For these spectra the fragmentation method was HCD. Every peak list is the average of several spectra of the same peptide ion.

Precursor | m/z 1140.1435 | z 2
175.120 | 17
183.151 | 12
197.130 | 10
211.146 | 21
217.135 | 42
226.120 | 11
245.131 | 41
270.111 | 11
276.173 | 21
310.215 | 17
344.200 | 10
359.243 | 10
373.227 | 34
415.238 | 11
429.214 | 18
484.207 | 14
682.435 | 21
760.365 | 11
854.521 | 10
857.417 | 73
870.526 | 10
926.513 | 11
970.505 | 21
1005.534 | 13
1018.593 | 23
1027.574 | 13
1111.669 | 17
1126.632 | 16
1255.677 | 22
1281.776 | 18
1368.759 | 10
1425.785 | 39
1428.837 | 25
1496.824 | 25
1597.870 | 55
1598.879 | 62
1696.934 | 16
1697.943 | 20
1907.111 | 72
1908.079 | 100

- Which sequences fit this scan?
  PFKPLVTAGIESLLNTFLYR
Certainty: firm
Other possibilities: none found

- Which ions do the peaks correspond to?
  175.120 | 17 [y1]
183.151 | 12 [int PL-CO]
197.130 | 10 [unassigned]
211.146 | 21 [int PL]
217.135 | 42 [a2]
226.120 | 11 [unassigned]
245.131 | 41 [b2]
270.111 | 11 [unassigned]
276.173 | 21 [int FK]
310.215 | 17 [int PLV]
344.200 | 10 [unassigned]
359.243 | 10 [unassigned]
373.227 | 34 [b3]
415.238 | 11 [unassigned]
429.214 | 18 [unassigned]
484.207 | 14 [unassigned]
682.435 | 21 [b6]
760.365 | 11 [unassigned]
854.521 | 10 [b8]
857.417 | 73 [unassigned]
870.526 | 10 [unassigned]
926.513 | 11 [y7]
970.505 | 21 [unassigned]
1005.534 | 13 [unassigned]
1018.593 | 23 [unassigned]
1027.574 | 13 [unassigned]
1111.669 | 17 [unassigned]
1126.632 | 16 [y9]
1255.677 | 22 [y10]
1281.776 | 18 [unassigned]
1368.759 | 10 [y11]
1425.785 | 39 [y12]
1428.837 | 25 [unassigned]
1496.824 | 25 [y13]
1597.870 | 55 [y14]
1598.879 | 62 [y14 13C]
1696.934 | 16 [y15]
1697.943 | 20 [y15 13C]
1907.111 | 72 [unassigned]
1908.079 | 100 [unassigned]

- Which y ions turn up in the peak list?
  y1, y7, y9, y10, y11, y12, y13, y14 and y15.

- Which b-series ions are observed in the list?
  b2, b3, b6 and b8.